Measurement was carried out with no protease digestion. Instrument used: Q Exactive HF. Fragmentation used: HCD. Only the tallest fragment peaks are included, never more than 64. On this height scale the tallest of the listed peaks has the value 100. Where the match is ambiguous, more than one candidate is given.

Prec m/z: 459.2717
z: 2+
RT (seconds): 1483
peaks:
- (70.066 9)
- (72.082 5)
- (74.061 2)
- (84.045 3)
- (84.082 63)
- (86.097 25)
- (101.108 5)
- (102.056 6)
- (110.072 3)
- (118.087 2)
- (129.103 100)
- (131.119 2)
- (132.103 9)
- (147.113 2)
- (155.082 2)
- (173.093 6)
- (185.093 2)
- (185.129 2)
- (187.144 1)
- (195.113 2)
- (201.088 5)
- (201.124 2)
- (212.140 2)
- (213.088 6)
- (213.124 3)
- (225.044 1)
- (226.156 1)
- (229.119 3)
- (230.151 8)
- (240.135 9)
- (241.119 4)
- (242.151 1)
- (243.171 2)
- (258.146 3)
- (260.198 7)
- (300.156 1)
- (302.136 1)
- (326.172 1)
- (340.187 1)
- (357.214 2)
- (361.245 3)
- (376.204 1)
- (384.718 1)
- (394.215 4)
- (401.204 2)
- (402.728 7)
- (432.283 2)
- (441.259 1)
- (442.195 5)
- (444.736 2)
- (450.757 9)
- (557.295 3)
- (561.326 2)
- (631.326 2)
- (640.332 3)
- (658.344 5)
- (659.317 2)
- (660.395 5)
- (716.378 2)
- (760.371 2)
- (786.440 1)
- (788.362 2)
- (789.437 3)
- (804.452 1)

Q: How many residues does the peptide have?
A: The peptide is 8 residues long.

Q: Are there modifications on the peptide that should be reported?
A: Modifications to report: none.

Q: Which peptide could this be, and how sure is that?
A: KEVEATKL
Confidence: 0.99

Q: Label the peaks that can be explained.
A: 132.103 = y1+; 260.198 = y2+; 361.245 = y3+; 432.283 = y4+; 561.326 = y5+; 660.395 = y6+; 789.437 = y7+; 258.146 = b2+; 357.214 = b3+; 557.295 = b5+; 658.344 = b6+; 786.440 = b7+; 243.171 = y2-NH3+; 240.135 = b2-H2O+; 241.119 = b2-NH3+; 340.187 = b3-NH3+; 640.332 = b6-H2O+; 384.718 = b7-H2O++; 101.108 = a1+; 230.151 = a2+; 450.757 = parent-NH3++; 300.156 = internal VEA; 302.136 = internal EAT; 401.204 = internal VEAT; 72.082 = imm(V); 74.061 = imm(T); 84.045 = imm(E-H2O); 84.082 = imm(K-NH3); 86.097 = imm(L/I); 102.056 = imm(E)

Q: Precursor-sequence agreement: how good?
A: Computed m/z 459.2687, giving +6.4 ppm error.

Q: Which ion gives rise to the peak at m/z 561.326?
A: Assignment for m/z 561.326: y5+, i.e. the last 5 residues (EATKL), charge 1+.

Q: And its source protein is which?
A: Trichoplein keratin filament-binding protein (TCHP, Q9BT92), residues 230 to 237.